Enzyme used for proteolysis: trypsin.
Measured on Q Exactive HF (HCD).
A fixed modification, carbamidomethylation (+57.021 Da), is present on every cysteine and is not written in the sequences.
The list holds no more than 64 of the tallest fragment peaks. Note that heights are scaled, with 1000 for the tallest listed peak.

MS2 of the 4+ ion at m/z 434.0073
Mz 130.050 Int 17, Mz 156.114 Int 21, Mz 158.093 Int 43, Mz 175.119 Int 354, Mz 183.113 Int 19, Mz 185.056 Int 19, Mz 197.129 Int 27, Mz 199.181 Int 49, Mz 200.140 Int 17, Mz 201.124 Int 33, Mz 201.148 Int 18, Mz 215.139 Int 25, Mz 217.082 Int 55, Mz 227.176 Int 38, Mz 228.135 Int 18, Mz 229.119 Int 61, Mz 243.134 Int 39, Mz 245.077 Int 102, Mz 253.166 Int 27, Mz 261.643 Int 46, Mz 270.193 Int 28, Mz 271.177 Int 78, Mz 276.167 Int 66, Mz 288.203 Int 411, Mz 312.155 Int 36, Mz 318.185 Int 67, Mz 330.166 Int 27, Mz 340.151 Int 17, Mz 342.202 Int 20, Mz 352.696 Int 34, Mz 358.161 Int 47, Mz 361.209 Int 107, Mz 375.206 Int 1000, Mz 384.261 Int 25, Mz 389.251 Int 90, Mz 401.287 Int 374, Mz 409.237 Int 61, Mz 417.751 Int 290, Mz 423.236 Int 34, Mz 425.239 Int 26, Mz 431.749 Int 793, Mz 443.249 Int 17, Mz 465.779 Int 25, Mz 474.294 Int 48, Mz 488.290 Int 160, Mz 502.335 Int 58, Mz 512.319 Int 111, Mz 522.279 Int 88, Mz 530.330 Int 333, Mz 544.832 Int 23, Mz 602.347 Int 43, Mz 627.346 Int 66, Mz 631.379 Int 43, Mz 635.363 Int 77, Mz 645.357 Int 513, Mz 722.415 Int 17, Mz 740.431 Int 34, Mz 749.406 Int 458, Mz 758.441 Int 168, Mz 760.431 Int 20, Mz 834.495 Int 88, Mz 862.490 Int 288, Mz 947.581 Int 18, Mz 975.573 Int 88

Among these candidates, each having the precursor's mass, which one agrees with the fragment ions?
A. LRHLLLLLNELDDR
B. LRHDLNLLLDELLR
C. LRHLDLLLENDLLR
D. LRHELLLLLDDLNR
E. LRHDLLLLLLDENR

B fits best. Counting the matched b and y ions gives 2 for A, 20 for B, 7 for C, 2 for D and 6 for E.

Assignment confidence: almost certain
Peak labels:
158.093  y1-NH3
175.119  y1
199.181  internal LL-CO
200.140  internal LN-CO
201.124  internal DL-CO
201.148  y3++
215.139  internal EL-CO
217.082  internal DE-CO
227.176  internal LL
228.135  internal LN
229.119  internal DL
243.134  internal EL
245.077  internal DE
253.166  b2-NH3
261.643  b4++
270.193  b2
271.177  y2-NH3
288.203  y2
318.185  b5++
340.151  internal LDE-H2O
342.202  internal LLD
358.161  internal LDE
375.206  b6++
384.261  y3-NH3
401.287  y3
423.236  b7-NH3++
431.749  b7++
488.290  b8++
512.319  y4-H2O
522.279  b4
530.330  y4
544.832  b9++
602.347  b10++
627.346  y5-H2O
635.363  b5
645.357  y5
740.431  y6-H2O
749.406  b6
758.441  y6
834.495  a7
862.490  b7
947.581  a8
975.573  b8